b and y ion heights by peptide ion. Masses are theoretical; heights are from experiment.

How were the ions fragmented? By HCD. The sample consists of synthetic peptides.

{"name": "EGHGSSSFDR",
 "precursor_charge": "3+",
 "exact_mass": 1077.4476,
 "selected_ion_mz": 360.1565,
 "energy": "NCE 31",
 "mz_array": [145.577,175.119,187.071,219.111,234.596,262.627,290.146,381.152,395.162,437.214,468.184,524.246,555.216,611.278,642.248,698.310,755.332],
 "intensity_array": [1,100,3,13,1,4,81,6,2,84,2,28,5,4,4,1,2],
 "assignment": ["y2++","y1","b2","y3++","b5++","y4++","y2","b4","b8++","y3","b5","y4","b6","y5","b7","y6","y7"]}

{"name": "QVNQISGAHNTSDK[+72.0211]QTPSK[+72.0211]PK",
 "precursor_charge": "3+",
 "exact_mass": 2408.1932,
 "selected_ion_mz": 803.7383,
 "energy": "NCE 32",
 "mz_array": [147.113,228.134,244.166,342.177,365.211,444.282,468.238,470.236,529.298,575.784,583.320,628.366,729.414,798.410,806.402,857.473,913.948,1034.519,1057.589,1091.540,1141.075,1259.648,1360.695],
 "intensity_array": [27,41,100,49,23,64,21,9,59,32,20,69,17,20,39,16,33,25,31,25,15,11,18],
 "assignment": ["y1","b2","y2","b3","y6++","y3","b9++","b4","y8++","b11++","b5","y5","y6","b8","y13++","y7","y16++","y18++","y8","y19++","y20++","y10","y11"]}

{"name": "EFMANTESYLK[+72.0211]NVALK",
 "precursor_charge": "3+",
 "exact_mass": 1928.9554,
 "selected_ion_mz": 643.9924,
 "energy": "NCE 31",
 "mz_array": [147.113,260.197,277.118,331.234,372.734,408.159,429.276,430.302,479.196,544.345,593.239,694.286,726.391,744.461,823.329,857.545,1020.609,1107.641,1236.683,1337.731],
 "intensity_array": [100,24,13,34,6,20,8,9,4,44,6,10,6,79,5,52,11,34,3,1],
 "assignment": ["y1","y2","b2","y3","y6++","b3","y7++","y4","b4","y5","b5","b6","y12++","y6","b7","y7","y8","y9","y10","y11"]}